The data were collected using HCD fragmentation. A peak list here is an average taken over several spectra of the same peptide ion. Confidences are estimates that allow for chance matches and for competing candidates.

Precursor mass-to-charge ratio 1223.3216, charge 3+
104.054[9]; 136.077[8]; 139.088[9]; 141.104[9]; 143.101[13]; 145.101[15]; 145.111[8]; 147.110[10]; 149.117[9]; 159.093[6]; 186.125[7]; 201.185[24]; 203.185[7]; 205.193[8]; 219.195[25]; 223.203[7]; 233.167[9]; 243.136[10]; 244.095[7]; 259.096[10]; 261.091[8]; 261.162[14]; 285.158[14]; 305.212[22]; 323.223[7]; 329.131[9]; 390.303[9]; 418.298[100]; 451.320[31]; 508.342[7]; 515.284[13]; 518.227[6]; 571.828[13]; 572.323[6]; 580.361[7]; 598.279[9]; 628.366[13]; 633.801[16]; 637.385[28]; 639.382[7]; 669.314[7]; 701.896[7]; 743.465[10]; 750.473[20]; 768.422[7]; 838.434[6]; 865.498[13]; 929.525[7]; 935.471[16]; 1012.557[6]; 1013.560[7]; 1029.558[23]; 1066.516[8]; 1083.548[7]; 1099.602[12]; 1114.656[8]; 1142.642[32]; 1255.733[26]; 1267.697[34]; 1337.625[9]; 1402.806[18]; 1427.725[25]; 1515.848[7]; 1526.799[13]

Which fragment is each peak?
451.320 y1+ +K[iTRAQ8plex] | 580.361 y2+ +E | 637.385 y3+ +G | 750.473 y4+ +L | 865.498 y5+ +D | 1012.557 y6+ +F | 1099.602 y7+ +S | 1267.697 y9+ +PA | 1427.725 y10+ +C[Carbamidomethyl] | 1526.799 y11+ +V | 418.298 b1+ +[iTRAQ8plex]-L | 743.465 b4+ +PLD | 1029.558 b7+ +DNG | 1142.642 b8+ +I | 1255.733 b9+ +L | 1402.806 b10+ +F | 390.303 a1+ | 1114.656 a8+ | 233.167 internal LF-CO | 243.136 internal IE | 244.095 internal EN | 261.162 internal LF | 285.158 internal NGI | 329.131 internal C[Carbamidomethyl]PA | 518.227 internal PASFD | 305.212 intact tag | 1013.560 y6+ isotope

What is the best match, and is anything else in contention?
[iTRAQ8plex]-LPLDDNGILFIENVGNLVC[Carbamidomethyl]PASFDLGEK[iTRAQ8plex] [confident]

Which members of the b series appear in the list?
b1, b4, b7, b8, b9 and b10.